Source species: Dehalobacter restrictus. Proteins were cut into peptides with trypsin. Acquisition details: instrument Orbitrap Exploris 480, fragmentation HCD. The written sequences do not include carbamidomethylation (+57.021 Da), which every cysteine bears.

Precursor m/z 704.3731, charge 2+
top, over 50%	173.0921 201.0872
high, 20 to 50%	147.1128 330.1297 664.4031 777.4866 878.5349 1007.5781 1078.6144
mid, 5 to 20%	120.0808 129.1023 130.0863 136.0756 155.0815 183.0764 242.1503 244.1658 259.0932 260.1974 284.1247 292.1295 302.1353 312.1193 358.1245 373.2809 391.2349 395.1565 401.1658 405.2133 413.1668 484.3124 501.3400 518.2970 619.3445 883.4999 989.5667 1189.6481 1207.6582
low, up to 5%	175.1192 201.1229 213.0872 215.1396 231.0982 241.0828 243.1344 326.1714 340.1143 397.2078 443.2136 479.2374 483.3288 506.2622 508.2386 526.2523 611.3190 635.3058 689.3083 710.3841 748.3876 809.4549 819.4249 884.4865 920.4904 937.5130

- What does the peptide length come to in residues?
  The peptide has 12 residues.

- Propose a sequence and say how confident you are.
  1. AEEAETLYQLIK, 99%

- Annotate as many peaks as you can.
  y1-H2O+ (129.10), y1-NH3+ (130.09), immonium Y (136.08), y1+ (147.11), a2+ (173.09), b2-H2O+ (183.08), b2+ (201.09), internal ET-H2O (213.09), internal TL (215.14), internal ET (231.10), internal EE-H2O (241.08), internal QL (242.15), internal EE (259.09), y2+ (260.20), internal YQ (292.13), a3+ (302.14), b3-H2O+ (312.12), b3+ (330.13), y3+ (373.28), b4+ (401.17), internal LYQ (405.21), y4-H2O+ (483.33), y4-NH3+ (484.31), y4+ (501.34), internal TLYQ (506.26), internal LYQL (518.30), y5+ (664.40), y6+ (777.49), y7+ (878.53), y8-H2O+ (989.57), y8+ (1007.58), y9+ (1078.61), y10-H2O+ (1189.65), y10+ (1207.66)

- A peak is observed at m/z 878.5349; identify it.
  m/z 878.5349 corresponds to y7+, i.e. the last 7 residues (TLYQLIK), charge 1+.